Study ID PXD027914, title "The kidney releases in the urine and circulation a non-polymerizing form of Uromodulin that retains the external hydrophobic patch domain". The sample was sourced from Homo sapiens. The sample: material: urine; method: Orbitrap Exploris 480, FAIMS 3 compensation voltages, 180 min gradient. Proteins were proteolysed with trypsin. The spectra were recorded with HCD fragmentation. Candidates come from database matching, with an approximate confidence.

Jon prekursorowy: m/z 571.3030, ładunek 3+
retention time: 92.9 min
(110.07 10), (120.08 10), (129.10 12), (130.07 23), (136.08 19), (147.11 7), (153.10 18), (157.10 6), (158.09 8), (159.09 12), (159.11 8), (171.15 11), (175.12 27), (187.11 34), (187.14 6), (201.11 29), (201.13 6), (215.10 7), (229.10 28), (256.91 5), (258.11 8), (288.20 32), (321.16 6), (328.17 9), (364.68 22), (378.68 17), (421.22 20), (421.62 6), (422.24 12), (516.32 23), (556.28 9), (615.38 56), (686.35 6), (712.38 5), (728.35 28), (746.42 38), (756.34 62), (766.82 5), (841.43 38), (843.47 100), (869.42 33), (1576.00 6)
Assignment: SPNRDWIPMVVELR
Conf.: secure
Explained intensity: 69%; Bonds covered: 7 of 13; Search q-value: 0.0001; Protein: FRAS1-related extracellular matrix protein 2 (FREM2, Q5SZK8); Protein positions: 274-287; Observed mass: 1710.887 Da
Fragment matches: 843.47 y7 | 756.34 b6 | 615.38 y5 | 746.42 y6 | 841.43 a7 | 869.42 b7 | 288.20 y2 | 201.11 internal-PM-CO | 229.10 internal-PM | 728.35 a6 | 175.12 y1 | 516.32 y4 | 378.68 b6(2+) | 159.09 immonium W | 422.24 y7(2+) | 328.17 internal-PMV | 556.28 internal-PMVVE | 158.09 y1-NH3 | 157.10 a2